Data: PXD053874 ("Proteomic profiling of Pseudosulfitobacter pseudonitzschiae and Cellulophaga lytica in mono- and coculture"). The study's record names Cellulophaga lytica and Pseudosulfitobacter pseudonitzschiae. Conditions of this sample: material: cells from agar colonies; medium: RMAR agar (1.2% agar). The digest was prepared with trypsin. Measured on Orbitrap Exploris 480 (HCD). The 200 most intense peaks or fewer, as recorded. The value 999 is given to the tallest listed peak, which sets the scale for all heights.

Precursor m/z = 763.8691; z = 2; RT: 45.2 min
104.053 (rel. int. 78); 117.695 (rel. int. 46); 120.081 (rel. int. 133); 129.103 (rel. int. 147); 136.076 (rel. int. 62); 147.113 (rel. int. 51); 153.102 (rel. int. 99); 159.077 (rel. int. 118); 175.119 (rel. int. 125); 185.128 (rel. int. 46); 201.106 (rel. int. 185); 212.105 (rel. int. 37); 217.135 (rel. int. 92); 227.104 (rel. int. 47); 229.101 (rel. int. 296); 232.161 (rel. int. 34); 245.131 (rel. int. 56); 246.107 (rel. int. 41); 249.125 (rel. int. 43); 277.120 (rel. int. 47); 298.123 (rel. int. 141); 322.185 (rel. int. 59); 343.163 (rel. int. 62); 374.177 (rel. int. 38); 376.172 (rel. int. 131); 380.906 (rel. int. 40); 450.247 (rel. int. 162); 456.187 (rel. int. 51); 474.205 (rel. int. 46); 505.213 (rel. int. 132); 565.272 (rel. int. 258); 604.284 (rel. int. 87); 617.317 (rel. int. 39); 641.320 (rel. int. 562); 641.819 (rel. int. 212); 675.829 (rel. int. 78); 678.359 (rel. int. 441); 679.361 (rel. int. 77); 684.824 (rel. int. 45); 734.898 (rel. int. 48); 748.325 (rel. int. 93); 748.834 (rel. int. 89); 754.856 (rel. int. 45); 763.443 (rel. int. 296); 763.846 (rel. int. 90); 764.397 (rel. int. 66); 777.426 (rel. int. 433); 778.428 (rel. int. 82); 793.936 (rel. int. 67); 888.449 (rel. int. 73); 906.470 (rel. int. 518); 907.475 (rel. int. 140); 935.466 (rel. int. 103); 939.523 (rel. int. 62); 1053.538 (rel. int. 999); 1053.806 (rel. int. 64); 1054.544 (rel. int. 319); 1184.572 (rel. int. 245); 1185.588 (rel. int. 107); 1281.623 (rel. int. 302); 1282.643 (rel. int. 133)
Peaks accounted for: [(175.119, "y1 +R"), (322.185, "y2 +F"), (450.247, "y3 +Q"), (565.272, "y4 +D"), (678.359, "y5 +L"), (777.426, "y6 +V"), (906.470, "y7 +E"), (1053.538, "y8 +F"), (1184.572, "y9 +M"), (1281.623, "y10 +P"), (641.320, "y10++"), (159.077, "b2 +TG"), (246.107, "b3 +S"), (343.163, "b4 +P"), (474.205, "b5 +M"), (888.449, "y7-H2O"), (675.829, "y11-H2O++"), (456.187, "b5-H2O"), (754.856, "precursor-H2O++"), (201.106, "int PM-CO"), (229.101, "int PM"), (249.125, "int FE-CO"), (277.120, "int FE"), (376.172, "int PMF"), (505.213, "int PMFE"), (604.284, "int PMFEV"), (104.053, "imm. M"), (120.081, "imm. F"), (641.819, "y10++ 13C"), (679.361, "y5 13C"), (778.428, "y6 13C"), (907.475, "y7 13C"), (1054.544, "y8 13C")]
Best candidate: TGSPMFEVLDQFR (secure)
Modifications: none | Elemental formula: C68H103N17O21S | Monoisotopic mass: 1525.7235 Da | Mass error: +0.1 ppm | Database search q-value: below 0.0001 | Source protein: UDP-N-acetylglucosamine 2-epimerase (Celly_2636, F0R9V8) | Position in protein: 170-182 | Precursor neutral mass: 1525.724 Da | Stretches of unproven order: T1-G2